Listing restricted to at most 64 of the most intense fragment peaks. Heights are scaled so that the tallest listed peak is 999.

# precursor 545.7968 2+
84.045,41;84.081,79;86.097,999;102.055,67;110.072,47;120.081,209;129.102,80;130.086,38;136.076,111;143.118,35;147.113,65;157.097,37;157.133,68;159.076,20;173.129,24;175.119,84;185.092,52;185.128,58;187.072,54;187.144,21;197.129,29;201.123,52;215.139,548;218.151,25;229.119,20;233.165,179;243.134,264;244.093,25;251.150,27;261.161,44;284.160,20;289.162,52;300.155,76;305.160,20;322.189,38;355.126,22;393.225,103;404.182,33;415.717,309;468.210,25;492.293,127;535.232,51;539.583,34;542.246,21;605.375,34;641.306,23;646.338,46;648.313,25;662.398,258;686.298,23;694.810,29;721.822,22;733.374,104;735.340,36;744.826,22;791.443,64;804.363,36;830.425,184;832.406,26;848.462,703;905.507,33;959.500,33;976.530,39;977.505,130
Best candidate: LEGEGLVAFR
Assignment confidence: strong, 85%
Alternative assignments: IEGEGLVAFR [very weak, 10%]
Mass alone cannot separate the I and L versions.
Modified residues: none
Formula: C49H79N13O15
Calculated mass: 1089.5819 Da
Bonds covered: 9 of 9
Order taken from the database: none
Fragment annotation for the leading candidate:
84.045  imm. E-H2O
86.097  imm. L/I
102.055  imm. E
120.081  imm. F
159.076  internal EG-CO
175.119  y(1)
187.072  internal EG
215.139  a(2)
243.134  b(2)
244.093  internal GEG
300.155  b(3)
305.160  y(2)-NH3
322.189  y(2)
393.225  y(3)
468.210  b(5)-H2O
492.293  y(4)
605.375  y(5)
662.398  y(6)
791.443  y(7)
848.462  y(8)
959.500  y(9)-H2O
977.505  y(9)

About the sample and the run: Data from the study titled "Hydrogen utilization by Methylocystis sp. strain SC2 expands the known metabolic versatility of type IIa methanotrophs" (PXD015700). This sample is of Methylocystis hydrogenophila origin. Digestion protease: trypsin. Note that the instrument was Q Exactive.